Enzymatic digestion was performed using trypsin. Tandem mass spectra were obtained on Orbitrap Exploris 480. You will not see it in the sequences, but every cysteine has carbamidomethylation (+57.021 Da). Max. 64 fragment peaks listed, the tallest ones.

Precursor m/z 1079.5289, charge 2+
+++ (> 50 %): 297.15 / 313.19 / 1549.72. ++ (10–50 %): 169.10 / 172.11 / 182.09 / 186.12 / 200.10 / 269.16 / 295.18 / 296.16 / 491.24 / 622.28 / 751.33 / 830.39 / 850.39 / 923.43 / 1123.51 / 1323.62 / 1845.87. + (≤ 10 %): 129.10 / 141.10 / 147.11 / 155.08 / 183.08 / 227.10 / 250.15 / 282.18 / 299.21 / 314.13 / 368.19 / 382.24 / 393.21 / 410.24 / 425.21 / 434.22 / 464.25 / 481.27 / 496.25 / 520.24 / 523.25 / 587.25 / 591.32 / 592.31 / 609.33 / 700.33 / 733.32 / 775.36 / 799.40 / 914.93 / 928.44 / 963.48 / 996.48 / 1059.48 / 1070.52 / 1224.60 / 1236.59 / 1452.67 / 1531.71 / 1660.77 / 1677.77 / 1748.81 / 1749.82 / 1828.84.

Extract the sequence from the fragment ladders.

With m/z 1079.5289 and charge 2+, the precursor has a neutral mass of 2157.043 Da.

In the y series, reading runs from the C-terminus and begins at water plus a proton (19.018):
y1 147.11: +128.09 = K
y? 434.22: +287.11 = a gap that fits T + W (order open)
y? 491.24: +57.02 = G
y? 622.28: +131.04 = M
y? 751.33: +129.05 = E
y? 850.39: +99.06 = V
y? 963.48: +113.09 = L/I
y? 1123.51: +160.03 = C(+57.02)
y? 1236.59: +113.08 = L/I
y? 1323.62: +87.03 = S
y? 1452.67: +129.05 = E
y? 1549.72: +97.05 = P
y? 1677.77: +128.05 = Q
y? 1748.81: +71.04 = A
y? 1845.87: +97.06 = P
Whole peptide (MH+) minus the last y ion: 312.18 = unidentified residues

Beginning at a proton (1.007), read the b ions from the N-terminus:
b2 200.10: +199.09 = a gap that fits A + Q (order open)
b3 313.19: +113.09 = L/I
b4 410.24: +97.05 = P
b5 481.27: +71.03 = A
b6 609.33: +128.06 = Q

Sequence with mass gaps: <gap 199.09>LPAQPESLCLVEMG<gap 287.11>K. I and L are not distinguished.

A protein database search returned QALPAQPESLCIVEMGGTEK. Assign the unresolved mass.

QA weighs 199.096, for the gap of 199.09.
GTE weighs 287.112, for the gap of 287.11.
The whole peptide comes to 2157.045 Da, against 2157.043 measured.

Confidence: high
Ion assignments:
y1-H2O	129.10
int PA-CO	141.10
y1	147.11
int PA	169.10
a2	172.11
b2-H2O	182.09
b2-NH3	183.08
b2	200.10
int PE	227.10
int ALP	282.18
b3-H2O	295.18
b3-NH3	296.16
int PAQ	297.15
b3	313.19
int PES	314.13
a4	382.24
b4-NH3	393.21
b4	410.24
y4	434.22
b5-NH3	464.25
b5	481.27
y5	491.24
int PAQPE	523.25
int PESLC	587.25
b6-H2O	591.32
b6-NH3	592.31
b6	609.33
y6	622.28
int PESLCI	700.33
y7-H2O	733.32
y7	751.33
y14(2+)	775.36
y15-H2O(2+)	830.39
y8	850.39
y17-NH3(2+)	914.93
y17(2+)	923.43
y9	963.48
prec-H2O(2+)	1070.52
y10	1123.51
y11	1236.59
y12	1323.62
y13	1452.67
y14-H2O	1531.71
y14	1549.72
y15	1677.77
y16	1748.81
y16 M+1	1749.82
y17-NH3	1828.84
y17	1845.87